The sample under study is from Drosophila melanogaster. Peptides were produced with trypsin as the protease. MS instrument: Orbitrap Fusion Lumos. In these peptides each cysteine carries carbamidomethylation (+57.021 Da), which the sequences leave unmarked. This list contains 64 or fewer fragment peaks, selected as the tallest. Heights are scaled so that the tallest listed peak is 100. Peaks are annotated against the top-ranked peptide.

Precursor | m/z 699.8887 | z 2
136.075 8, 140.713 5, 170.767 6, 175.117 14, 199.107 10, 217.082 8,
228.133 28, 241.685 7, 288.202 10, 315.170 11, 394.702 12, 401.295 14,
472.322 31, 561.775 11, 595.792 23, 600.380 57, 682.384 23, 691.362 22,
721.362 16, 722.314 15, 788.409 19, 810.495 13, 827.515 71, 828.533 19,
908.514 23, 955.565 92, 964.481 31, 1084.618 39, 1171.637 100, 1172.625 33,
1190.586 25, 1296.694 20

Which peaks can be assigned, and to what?
| m/z | ion |
|---|---|
| 175.117 | y1 +R |
| 288.202 | y2 +I |
| 472.322 | y4 +AL |
| 600.380 | y5 +Q |
| 827.515 | y7 +QV |
| 955.565 | y8 +Q |
| 1171.637 | y10 +SE |
| 228.133 | b2 +LN |
| 217.082 | int(SE) |

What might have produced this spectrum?
  LNSEQQVQALIR - high

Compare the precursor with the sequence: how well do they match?
The calculated value is m/z 699.8886, and the resulting error is +0.1 ppm.

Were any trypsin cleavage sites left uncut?
Count: 0.

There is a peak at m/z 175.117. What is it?
m/z 175.117 is assigned as y1, that is, the last residue (R), charge 1+.